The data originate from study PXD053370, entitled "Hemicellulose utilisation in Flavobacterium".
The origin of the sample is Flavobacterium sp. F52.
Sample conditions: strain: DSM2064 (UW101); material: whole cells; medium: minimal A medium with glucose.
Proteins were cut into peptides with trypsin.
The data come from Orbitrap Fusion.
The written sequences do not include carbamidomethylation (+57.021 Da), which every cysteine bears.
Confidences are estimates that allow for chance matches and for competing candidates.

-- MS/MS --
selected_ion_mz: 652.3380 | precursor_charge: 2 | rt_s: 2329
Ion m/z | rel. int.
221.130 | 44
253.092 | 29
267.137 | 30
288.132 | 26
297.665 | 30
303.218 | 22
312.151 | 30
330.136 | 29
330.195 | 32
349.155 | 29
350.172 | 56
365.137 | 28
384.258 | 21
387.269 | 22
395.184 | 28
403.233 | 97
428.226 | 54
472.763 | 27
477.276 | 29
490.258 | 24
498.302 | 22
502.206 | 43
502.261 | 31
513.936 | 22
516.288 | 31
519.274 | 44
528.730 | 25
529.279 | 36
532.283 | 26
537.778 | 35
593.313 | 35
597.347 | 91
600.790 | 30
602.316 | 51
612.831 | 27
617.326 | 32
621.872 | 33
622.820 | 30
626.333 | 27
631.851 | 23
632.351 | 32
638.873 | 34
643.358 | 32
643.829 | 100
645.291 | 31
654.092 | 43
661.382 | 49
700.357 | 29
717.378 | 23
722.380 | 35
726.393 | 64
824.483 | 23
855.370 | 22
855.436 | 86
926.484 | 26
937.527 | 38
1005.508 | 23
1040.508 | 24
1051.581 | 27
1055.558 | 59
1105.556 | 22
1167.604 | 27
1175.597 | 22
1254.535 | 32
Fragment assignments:
- 303.218: y(2)
- 597.347: y(4)
- 726.393: y(5)
- 855.436: y(6)
- 428.226: y(6)^2+
- 1055.558: y(8)
- 350.172: b(3)
- 519.274: y(8)-18^2+
- 221.130: a(2)
- 643.829: prec-17^2+
Best match: TFTVEEFFKR - 0.99
PTMs: none | Elemental formula: C62H90N14O17 | Precursor mass error: +0.5 ppm | Matched intensity: 27% | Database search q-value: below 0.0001 | Stretches of unproven order: T1-F2, K9-R10